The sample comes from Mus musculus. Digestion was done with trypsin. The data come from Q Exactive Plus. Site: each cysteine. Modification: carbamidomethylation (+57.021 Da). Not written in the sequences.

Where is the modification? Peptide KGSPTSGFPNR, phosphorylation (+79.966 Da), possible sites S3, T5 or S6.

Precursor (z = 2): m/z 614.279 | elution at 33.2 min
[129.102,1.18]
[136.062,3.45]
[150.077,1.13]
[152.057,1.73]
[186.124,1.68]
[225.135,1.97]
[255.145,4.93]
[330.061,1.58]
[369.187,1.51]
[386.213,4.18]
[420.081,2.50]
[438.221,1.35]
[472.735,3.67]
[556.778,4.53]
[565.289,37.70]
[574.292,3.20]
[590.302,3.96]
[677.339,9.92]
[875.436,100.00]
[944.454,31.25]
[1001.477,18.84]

y8++ at 438.221 and y8+ at 875.436 can be explained by S3 but not by T5. The ions y8++ at 438.221, y6+ at 677.339 and y8+ at 875.436 fit S3 and not S6. The modification sits at S3, so the peptide is KGS[Phospho]PTSGFPNR.

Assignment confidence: confident
Assignments:
ion	m/z
y3+	386.21
y5+	590.30
y6+	677.34
y8+	875.44
y8++	438.22
b2+	186.12
y3-NH3+	369.19
y9-H3PO4+	944.45
y9-H3PO4++	472.74
y10-H3PO4+	1001.48
b3-H3PO4+	255.15
p-H3PO4++	565.29